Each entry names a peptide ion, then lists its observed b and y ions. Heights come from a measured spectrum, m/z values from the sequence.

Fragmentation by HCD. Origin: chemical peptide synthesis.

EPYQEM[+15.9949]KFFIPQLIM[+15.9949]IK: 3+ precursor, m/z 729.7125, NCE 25
147.113 10 y1
227.103 8 b2
260.197 8 y2
381.233 3 y6^2
390.166 3 b3
407.232 27 y3
429.760 1000 y7^2
461.702 1 b7^2
486.302 57 y8^2
518.225 8 b4
520.316 42 y4
535.237 15 b8^2
559.836 1 y9^2
608.771 53 b9^2
633.400 63 y5
647.267 6 b5
665.313 54 b10^2
697.417 5 y11^2
713.839 3 b11^2
761.459 40 y6
770.935 8 y12^2
777.869 2 b12^2
794.303 10 b6
834.411 2 b13^2
835.456 15 y13^2
858.512 677 y7
899.486 10 y14^2
922.398 4 b7
964.470 2 b15^2
971.596 34 y8
981.017 16 y15^2
1029.544 1 y16^2
1069.466 5 b8
1118.664 13 y9
1216.534 20 b9
1265.733 2 y10
1329.618 34 b10

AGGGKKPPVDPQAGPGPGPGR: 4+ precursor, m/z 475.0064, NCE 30
129.066 29 b2
165.100 130 y3^2
175.119 122 y1
232.140 46 y2
242.137 786 y5^2
319.174 193 y7^2
329.193 595 y3
347.685 41 y8^2
378.208 61 b12^3
386.215 788 y4
401.888 39 b13^3
420.895 25 b14^3
454.253 83 b10^2
483.267 718 y5
495.759 40 y11^2
502.780 29 b11^2
540.289 461 y6
552.306 29 y17^3
566.809 188 b12^2
571.313 36 y18^3
602.328 109 b13^2
630.838 1000 b14^2
637.342 133 y7
694.363 108 y8
699.860 67 y15^2
707.875 821 b16^2
907.500 64 b10
990.512 25 y11

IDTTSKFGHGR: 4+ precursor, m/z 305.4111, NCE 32
175.119 119 y1
185.103 104 y3^2
213.614 42 y4^2
232.140 219 y2
287.148 78 y5^2
351.196 105 y6^2
369.199 112 y3
394.712 129 y7^2
426.221 570 y4
445.236 56 y8^2
573.289 1000 y5
701.384 129 y6
788.416 70 y7

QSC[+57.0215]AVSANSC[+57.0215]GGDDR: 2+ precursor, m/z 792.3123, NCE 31
175.119 95 y1
290.146 150 y2
376.129 81 b3
447.166 135 b4
519.216 117 y5
679.246 93 y6
766.278 131 y7
880.321 163 y8
951.358 169 y9
1038.391 1000 y10
1137.459 294 y11
1208.496 141 y12
1368.527 175 y13

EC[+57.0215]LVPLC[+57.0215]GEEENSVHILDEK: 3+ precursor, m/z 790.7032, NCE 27
147.113 12 y1
276.155 85 y2
290.081 165 b2
391.182 41 y3
403.165 302 b3
502.233 86 b4
504.266 60 y4
599.286 4 b5
617.350 25 y5
721.344 4 y12^2
749.855 16 y13^2
754.409 50 y6
829.870 96 y14^2
853.478 13 y7
886.412 32 y15^2
934.938 1000 y16^2
940.510 15 y8
984.473 88 y17^2
1041.015 27 y18^2
1054.553 15 y9
1183.595 11 y10
1312.638 12 y11
1498.702 15 y13
1658.733 6 y14

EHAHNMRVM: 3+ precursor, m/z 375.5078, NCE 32
150.058 361 y1
249.127 73 y2
267.109 256 b2
338.146 171 b3
394.189 253 y6^2
405.228 494 y3
438.698 59 b7^2
475.205 54 b4
536.268 595 y4
650.311 1000 y5
787.370 183 y6
858.407 110 y7